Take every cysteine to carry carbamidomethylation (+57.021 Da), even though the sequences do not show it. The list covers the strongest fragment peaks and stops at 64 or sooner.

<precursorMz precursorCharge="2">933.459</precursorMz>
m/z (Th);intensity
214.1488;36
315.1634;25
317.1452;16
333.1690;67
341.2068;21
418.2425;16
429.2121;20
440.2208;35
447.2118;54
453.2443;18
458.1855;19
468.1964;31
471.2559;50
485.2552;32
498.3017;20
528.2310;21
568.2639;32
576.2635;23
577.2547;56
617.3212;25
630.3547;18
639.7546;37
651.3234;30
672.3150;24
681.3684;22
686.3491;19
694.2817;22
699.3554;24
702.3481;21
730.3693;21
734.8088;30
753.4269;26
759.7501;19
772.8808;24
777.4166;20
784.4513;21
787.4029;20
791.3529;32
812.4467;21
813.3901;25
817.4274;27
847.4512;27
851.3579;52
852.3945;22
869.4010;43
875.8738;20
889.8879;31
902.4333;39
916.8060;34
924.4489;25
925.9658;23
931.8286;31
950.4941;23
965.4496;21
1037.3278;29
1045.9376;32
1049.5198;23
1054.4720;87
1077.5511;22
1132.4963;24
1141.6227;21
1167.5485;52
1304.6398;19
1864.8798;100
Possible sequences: {"QLTQDLLN[Deamidated]SYIENEGK": "60%", "another sequence or form": "40%"}
Explained peaks: 315.1634 -> y3-H2O | 429.2121 -> y4-H2O | 447.2118 -> y4 | 453.2443 -> b4-H2O | 471.2559 -> b4 | 568.2639 -> b5-H2O | 576.2635 -> y5 | 672.3150 -> y6-NH3 | 681.3684 -> b6-H2O | 699.3554 -> b6 | 784.4513 -> a7 | 812.4467 -> b7 | 852.3945 -> y7 | 924.4489 -> prec-H2O²⁺ | 1054.4720 -> y9 | 1167.5485 -> y10

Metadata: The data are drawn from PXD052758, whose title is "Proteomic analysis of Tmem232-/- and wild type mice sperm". The analysed material came from Mus musculus. The study asks how loss of the transmembrane protein TMEM232 causes immotile, malformed sperm and male infertility in mice. Sperm from caudal epididymides of three Tmem232 knockout and three wild-type adult mice were compared by TMT-labelled quantitative proteomics. Sample conditions: material: sperm from caudal epididymis; time: 8 weeks old; multiplexed genotypes: Tmem232 knockout and wild type. The digesting enzyme was trypsin. Spectra were acquired on timsTOF Pro. Charge deconvolution was applied to those fragments whose charge was readable.